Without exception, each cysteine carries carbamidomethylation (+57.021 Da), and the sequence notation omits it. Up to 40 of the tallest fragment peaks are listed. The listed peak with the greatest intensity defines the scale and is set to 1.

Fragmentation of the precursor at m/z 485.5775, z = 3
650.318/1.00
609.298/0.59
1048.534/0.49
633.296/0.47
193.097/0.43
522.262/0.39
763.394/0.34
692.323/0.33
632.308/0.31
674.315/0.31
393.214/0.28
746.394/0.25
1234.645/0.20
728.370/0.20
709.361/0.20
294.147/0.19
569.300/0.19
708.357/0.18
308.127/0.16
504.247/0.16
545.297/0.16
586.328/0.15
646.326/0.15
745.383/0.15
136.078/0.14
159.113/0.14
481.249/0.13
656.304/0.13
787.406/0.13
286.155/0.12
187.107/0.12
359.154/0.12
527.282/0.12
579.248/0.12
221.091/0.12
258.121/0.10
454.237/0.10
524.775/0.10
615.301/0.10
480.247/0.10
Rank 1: GYSVGDLLQEVM[+15.9949]K
ID confidence: 0.99
Other contenders: none found
Modifications: oxidation on M12; Elemental formula: C63H103N15O22S; Theoretical neutral mass: 1453.7123 Da; Precursor mass error: -1.1 ppm; Explained intensity: 74%; Backbone bonds with an ion: 9 of 12; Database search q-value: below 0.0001; Protein: A-kinase anchoring protein 4 (AKAP4, A0A286ZWH7); Residues: 824-836; Species: Sus scrofa; Residues the ladder does not order: G1-Y2, G5-D6, M12-K13
What each peak is: immonium Y 136.078, SV-28 internal 159.113, SV internal 187.107, a2 193.097, b2 221.091, y2 294.147, b3 308.127, SVGD internal 359.154, y3 393.214, y4-18 504.247, y4 522.262, y9^2 524.775, b6 579.248, y11-17^2 609.298, y5-18 632.308, y5-17 633.296, y5 650.318, b7-18 674.315, b7 692.323, y6-18 745.383, y6 763.394, b8-18 787.406, y9 1048.534, y11 1234.645

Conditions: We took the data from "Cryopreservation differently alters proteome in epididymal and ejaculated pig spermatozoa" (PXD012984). Sample: Sus scrofa domesticus. Digestion enzyme: trypsin. For these measurements the instrument was TripleTOF 5600.